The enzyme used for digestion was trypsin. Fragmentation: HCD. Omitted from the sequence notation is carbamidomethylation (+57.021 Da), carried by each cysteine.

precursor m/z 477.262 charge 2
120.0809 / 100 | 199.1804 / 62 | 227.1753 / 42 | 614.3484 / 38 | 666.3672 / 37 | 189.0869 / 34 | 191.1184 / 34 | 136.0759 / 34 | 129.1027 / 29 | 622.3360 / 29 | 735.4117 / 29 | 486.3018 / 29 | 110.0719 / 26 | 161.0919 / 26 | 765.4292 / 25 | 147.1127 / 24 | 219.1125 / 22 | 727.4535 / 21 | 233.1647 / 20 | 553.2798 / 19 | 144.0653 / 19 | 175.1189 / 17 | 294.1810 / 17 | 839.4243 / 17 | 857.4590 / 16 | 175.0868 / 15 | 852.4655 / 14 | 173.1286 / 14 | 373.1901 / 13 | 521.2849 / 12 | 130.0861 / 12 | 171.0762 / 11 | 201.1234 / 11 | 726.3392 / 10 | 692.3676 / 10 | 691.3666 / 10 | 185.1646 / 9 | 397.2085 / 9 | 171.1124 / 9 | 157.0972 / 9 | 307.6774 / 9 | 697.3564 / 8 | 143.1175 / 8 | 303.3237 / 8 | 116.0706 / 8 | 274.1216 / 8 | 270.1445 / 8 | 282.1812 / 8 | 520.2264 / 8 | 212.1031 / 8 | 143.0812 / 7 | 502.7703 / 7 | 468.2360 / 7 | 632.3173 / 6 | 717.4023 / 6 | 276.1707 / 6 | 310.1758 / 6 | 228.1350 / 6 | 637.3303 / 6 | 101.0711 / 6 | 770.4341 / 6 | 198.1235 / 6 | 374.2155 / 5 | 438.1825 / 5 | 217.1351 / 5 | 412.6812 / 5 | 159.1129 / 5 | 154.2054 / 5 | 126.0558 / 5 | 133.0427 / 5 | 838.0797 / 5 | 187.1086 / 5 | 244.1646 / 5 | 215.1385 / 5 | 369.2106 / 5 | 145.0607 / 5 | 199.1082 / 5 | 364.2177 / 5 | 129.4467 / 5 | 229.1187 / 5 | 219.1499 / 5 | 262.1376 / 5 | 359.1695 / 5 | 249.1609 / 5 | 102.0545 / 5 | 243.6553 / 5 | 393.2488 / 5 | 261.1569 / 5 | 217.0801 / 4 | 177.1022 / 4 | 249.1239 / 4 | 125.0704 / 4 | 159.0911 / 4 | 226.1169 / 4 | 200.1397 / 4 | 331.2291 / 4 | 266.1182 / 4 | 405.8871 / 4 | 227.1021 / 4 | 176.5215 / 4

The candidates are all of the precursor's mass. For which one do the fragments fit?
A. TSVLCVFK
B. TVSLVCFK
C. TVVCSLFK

The answer is TSVLCVFK, option A.

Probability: 99%
Ions assigned: Imm-F 120.0809 | y5 666.3672 | b2 189.0869 | y1-H2O 129.1027 | a2 161.0919 | y6 765.4292 | y1 147.1127 | y4 553.2798 | y2 294.1810 | y7 852.4655 | internal VLC 373.1901 | y1-NH3 130.0861 | b2-H2O 171.0762 | b3-H2O 270.1445 | y2-H2O 276.1707 | Imm-C(cam) 133.0427 | y3 393.2488